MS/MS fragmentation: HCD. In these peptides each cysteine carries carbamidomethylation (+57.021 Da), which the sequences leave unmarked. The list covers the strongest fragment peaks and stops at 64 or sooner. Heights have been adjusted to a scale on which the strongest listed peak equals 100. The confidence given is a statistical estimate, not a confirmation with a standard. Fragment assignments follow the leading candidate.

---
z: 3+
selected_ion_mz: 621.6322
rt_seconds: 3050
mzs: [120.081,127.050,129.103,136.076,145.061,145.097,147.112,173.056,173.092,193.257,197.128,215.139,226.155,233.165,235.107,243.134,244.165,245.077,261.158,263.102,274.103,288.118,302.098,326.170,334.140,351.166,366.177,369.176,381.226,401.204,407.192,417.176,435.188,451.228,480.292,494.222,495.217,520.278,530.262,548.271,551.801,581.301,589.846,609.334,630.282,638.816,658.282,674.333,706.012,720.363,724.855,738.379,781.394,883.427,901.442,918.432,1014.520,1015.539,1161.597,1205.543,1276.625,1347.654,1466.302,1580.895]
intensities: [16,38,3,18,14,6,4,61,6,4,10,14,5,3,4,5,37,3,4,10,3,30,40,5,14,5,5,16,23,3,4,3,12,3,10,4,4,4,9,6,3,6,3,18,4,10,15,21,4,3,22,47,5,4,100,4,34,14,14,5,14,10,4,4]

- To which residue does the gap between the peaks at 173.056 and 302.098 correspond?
  Difference 129.042, in line with glutamate (E) (residue mass 129.043).

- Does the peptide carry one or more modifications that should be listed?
  Nope.

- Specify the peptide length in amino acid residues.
  16 amino acid residues.

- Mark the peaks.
  147.11 [y1 +K], 244.17 [y2 +P], 381.23 [y3 +H], 480.29 [y4 +V], 609.33 [y5 +E], 738.38 [y6 +E], 901.44 [y7 +Y], 451.23 [y7++], 1014.52 [y8 +L], 1161.60 [y9 +F], 581.30 [y9++], 1276.63 [y10 +D], 638.82 [y10++], 1347.65 [y11 +A], 674.33 [y11++], 724.86 [y12++ +T], 781.39 [y13++ +L], 173.06 [b2 +GD], 302.10 [b3 +E], 129.10 [y1-H2O], 226.16 [y2-H2O], 720.36 [y6-H2O], 883.43 [y7-H2O], 145.06 [a2], 274.10 [a3], 145.10 [internal TA-CO], 173.09 [internal TA], 197.13 [internal LT-H2O], 215.14 [internal LT], 233.17 [internal FL-CO], 235.11 [internal DF-CO], 243.13 [internal EL], 245.08 [internal DE], 261.16 [internal FL], 263.10 [internal DF], 288.12 [internal TAD], 334.14 [internal ADF], 366.18 [internal EVH], 401.20 [internal LTAD], 435.19 [internal TADF], 495.22 [internal EEVH], 120.08 [immonium F], 136.08 [immonium Y]

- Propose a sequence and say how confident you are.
  GDELTADFLYEEVHPK - 0.99

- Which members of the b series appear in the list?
  b2 and b3.

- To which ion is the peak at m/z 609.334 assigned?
  m/z 609.334 is assigned as y5, that is, the last 5 residues (EVHPK), charge 1+.

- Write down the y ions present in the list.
  y1, y2, y3, y4, y5, y6, y7, y8, y9, y10, y11, y12 and y13.

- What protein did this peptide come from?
  Twinfilin-1 (TWF1, Q12792), residues 300 to 315.